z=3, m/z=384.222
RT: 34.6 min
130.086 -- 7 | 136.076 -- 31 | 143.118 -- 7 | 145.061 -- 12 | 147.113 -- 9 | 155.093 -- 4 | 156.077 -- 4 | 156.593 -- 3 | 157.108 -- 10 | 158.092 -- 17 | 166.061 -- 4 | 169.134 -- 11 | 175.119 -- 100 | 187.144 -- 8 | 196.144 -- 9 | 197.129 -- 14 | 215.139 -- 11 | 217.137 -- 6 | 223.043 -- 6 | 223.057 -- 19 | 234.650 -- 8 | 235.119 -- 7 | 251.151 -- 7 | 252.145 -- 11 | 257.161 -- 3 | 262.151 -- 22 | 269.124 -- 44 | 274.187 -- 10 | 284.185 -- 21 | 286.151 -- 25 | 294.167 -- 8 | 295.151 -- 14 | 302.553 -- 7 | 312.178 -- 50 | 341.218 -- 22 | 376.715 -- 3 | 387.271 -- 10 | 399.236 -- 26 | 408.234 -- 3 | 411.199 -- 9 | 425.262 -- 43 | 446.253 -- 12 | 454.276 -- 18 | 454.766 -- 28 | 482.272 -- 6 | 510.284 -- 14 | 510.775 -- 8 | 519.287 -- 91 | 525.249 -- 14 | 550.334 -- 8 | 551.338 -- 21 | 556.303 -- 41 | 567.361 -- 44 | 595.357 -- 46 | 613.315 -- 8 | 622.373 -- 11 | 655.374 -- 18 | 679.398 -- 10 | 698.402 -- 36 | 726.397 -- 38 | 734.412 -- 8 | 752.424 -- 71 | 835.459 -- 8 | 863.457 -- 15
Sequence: IERPVMIHR
Confidence in the match: secure, 99%
Alternatives: none found
Elemental formula: C50H87N17O12S
Theoretical neutral mass: 1149.6441 Da
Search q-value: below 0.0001
From protein: threonine--tRNA ligase (KK1_012472, A0A151TGM6)
Measured neutral mass: 1149.644 Da
Peak labels: 175.119 = y1, 312.178 = y2, 156.593 = y2++, 425.262 = y3, 556.303 = y4, 655.374 = y5, 752.424 = y6, 376.715 = y6++, 454.766 = y7++, 519.287 = y8++, 399.236 = b3, 595.357 = b5, 726.397 = b6, 157.108 = y1-H2O, 158.092 = y1-NH3, 294.167 = y2-H2O, 295.151 = y2-NH3, 408.234 = y3-NH3, 446.253 = y7-NH3++, 510.284 = y8-H2O++, 510.775 = y8-NH3++, 215.139 = a2, 567.361 = a5, 698.402 = a6, 169.134 = internal PV-CO, 197.129 = internal PV, 251.151 = internal IH, 286.151 = internal ER, 482.272 = internal ERPV

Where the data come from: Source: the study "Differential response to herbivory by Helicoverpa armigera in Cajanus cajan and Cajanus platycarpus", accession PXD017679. Origin (species): Cajanus cajan. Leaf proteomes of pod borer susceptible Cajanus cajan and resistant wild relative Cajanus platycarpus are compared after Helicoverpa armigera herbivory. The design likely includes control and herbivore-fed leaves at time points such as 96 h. Leaf protein extraction, FASP digestion with trypsin, C18 stage-tip cleanup, LC-MS/MS on Q Exactive HF. Sample details: material: leaf. Protein cleavage by trypsin. Mass spectrometer used: Q Exactive HF.